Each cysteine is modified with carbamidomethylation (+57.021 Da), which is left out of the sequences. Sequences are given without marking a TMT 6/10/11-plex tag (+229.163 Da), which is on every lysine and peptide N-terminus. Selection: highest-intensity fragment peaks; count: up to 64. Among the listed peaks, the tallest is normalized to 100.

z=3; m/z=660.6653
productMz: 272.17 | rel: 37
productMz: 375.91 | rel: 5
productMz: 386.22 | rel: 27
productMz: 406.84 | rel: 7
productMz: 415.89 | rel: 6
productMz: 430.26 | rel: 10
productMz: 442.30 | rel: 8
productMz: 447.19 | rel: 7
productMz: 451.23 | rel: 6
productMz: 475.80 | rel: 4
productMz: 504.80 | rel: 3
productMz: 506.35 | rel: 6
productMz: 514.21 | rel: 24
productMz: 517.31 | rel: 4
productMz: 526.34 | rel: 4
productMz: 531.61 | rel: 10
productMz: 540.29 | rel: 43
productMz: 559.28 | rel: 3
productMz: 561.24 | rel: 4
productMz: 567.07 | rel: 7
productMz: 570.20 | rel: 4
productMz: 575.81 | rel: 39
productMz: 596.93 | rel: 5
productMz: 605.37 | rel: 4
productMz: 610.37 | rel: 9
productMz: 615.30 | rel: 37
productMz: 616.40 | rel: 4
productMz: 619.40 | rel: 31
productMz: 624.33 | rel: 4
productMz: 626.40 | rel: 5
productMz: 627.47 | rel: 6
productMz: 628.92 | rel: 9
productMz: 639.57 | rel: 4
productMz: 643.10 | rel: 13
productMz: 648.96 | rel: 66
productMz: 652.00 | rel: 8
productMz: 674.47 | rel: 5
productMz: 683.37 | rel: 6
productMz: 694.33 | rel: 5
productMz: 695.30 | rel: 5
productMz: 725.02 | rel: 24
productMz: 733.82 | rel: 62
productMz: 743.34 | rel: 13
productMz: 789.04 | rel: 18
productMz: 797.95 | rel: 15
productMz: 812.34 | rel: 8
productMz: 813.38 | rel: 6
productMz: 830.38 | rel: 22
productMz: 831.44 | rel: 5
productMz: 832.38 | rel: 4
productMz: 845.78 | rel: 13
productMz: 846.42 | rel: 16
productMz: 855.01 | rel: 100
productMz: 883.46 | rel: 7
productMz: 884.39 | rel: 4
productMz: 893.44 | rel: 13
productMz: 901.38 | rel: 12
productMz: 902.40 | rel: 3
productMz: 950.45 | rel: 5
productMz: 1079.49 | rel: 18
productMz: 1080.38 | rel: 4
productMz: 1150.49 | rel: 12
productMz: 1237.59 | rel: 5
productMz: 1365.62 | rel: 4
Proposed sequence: LYLNCGEASQTQNPR, probability 0.99
PTMs: only the fixed ones
Formula: C80[13C]4H135N24[15N]O28S
Calculated monoisotopic mass: 1978.9734 Da
Mass error: +0.4 ppm
Bonds covered: 11 of 14
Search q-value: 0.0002
Source protein: Guanine nucleotide exchange factor subunit RIC1 (RIC1, Q4ADV7)
Taxon: Homo sapiens
Precursor neutral mass: 1978.974 Da
Fragment annotation:
272.17: y2+
386.22: y3+
415.89: y7++
442.30: y8-H2O++
451.23: y8++
506.35: b2+
514.21: y4+
540.29: b7++
575.81: b8++
610.37: b9-H2O++
615.30: y5+
616.40: y5+ iso1
619.40: b3+ or b9++
624.33: y11++
674.47: b10-H2O++
683.37: b10++
725.02: b11-H2O++
733.82: b11++
743.34: y6+
789.04: b12-H2O++
797.95: b12++
812.34: y7-H2O+
830.38: y7+
831.44: y7+ iso1
845.78: b13-H2O++
855.01: b13++
893.44: b5+
901.38: y8+
902.40: y8+ iso1
950.45: b6+
1079.49: b7+
1080.38: b7+ iso1
1150.49: b8+
1237.59: b9+
1365.62: b10+

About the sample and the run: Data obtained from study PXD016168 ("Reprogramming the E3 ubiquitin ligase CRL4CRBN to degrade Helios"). The sample derives from Homo sapiens. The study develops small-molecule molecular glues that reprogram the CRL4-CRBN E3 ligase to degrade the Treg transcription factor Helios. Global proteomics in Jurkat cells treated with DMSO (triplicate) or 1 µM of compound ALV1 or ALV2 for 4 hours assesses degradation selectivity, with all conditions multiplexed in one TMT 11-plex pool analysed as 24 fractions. The protease used was trypsin. The instrument in this experiment was Orbitrap Fusion Lumos; ions were fragmented by CID. Expect fragment mass errors of up to 0.5 m/z.